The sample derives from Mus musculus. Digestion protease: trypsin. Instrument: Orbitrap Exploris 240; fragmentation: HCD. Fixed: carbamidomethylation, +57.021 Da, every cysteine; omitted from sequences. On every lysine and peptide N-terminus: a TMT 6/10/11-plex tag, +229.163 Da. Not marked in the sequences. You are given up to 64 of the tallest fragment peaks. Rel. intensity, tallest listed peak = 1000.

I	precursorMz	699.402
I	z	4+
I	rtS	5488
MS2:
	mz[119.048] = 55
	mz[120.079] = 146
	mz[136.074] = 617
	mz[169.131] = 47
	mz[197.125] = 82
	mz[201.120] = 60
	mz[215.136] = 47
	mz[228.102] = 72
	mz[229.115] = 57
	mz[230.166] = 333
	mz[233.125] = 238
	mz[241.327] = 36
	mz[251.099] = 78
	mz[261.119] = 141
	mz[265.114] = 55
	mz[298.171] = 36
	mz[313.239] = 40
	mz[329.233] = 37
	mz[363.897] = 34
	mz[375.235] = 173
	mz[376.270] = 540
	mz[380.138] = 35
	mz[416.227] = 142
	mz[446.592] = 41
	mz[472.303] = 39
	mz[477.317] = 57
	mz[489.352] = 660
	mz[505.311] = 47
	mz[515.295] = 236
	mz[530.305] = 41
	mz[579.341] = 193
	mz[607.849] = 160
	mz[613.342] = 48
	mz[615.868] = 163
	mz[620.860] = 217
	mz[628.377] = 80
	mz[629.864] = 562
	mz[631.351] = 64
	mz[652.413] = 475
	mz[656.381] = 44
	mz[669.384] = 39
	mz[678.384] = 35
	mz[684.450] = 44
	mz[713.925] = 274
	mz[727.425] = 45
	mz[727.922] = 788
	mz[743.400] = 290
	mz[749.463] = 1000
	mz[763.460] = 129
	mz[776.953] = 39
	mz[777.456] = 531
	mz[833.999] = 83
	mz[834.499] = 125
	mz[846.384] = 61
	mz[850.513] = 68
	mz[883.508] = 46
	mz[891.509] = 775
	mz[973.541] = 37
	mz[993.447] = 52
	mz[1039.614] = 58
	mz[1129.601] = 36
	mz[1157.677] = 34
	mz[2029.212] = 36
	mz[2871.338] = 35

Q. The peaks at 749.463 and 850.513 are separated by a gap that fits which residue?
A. Delta = 101.050; match: threonine (T) (residue mass 101.048).

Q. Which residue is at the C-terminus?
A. The residue is lysine (K).

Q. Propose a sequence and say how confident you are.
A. GEVLDGKTPVVIDYTPYLK, confident, 99%

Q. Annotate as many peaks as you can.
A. imm Y at 136.074, internal PV-CO at 169.131, internal PV at 197.125, internal EV-CO at 201.120, internal EV at 229.115, whole tag at 230.166, internal PY-CO at 233.125, internal PY at 261.119, internal YT at 265.114, internal TPV at 298.171, y4^2 at 375.235, y1 at 376.270, internal DYT at 380.138, b2 at 416.227, y2 at 489.352, b3 at 515.295, internal DGK at 530.305, b7^2 at 579.341, b8-H2O^2 at 620.860, b4 at 628.377, b8^2 at 629.864, internal DGKT at 631.351, y3 at 652.413, b9-H2O^2 at 669.384, b9^2 at 678.384, b10^2 at 727.922, b5 at 743.400, y4 at 749.463, b11^2 at 777.456, b12^2 at 833.999, b12^2+i at 834.499, y5 at 850.513, b13^2 at 891.509, b7 at 1157.677

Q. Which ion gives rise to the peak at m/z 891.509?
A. m/z 891.509 corresponds to b13^2, i.e. the first 13 residues (GEVLDGKTPVVID), charge 2+.

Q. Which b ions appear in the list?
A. b2, b3, b4, b5, b7, b8, b9, b10, b11, b12 and b13.

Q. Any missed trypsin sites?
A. Count: 1. Location: after K7.

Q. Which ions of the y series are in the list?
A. y1, y2, y3, y4 and y5.